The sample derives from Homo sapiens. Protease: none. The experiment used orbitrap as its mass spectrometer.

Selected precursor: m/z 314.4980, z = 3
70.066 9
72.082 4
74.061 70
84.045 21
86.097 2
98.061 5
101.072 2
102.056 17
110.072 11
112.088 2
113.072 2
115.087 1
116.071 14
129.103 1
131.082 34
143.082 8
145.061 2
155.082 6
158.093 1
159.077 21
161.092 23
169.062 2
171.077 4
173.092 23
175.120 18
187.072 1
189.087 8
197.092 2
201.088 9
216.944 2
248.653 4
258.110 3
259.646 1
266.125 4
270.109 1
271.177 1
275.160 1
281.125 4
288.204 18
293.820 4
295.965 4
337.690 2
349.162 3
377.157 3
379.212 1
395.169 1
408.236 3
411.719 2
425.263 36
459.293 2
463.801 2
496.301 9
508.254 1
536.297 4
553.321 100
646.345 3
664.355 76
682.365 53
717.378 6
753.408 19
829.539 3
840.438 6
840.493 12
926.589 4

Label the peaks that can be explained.
175.120 y1 +R; 288.204 y2 +L; 425.263 y3 +H; 496.301 y4 +A; 248.653 y4++; 553.321 y5 +G; 682.365 y6 +E; 753.408 y7 +A; 840.438 y8 +S; 189.087 b2 +TS; 158.093 y1-NH3; 271.177 y2-NH3; 408.236 y3-NH3; 536.297 y5-NH3; 664.355 y6-H2O; 411.719 y8-H2O++; 171.077 b2-H2O; 74.061 a1; 161.092 a2; 131.082 internal SA-CO; 159.077 internal SA; 169.062 internal EG-H2O; 173.092 internal AE-CO; 187.072 internal EG; 201.088 internal AE; 258.110 internal AEG; 266.125 internal GAH; 379.212 internal GAHL; 395.169 internal EGAH; 84.045 imm. E-H2O; 86.097 imm. L/I; 102.056 imm. E; 110.072 imm. H; 112.088 imm. R-NH3

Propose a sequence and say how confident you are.
TSAEGAHLR, near certain, 99%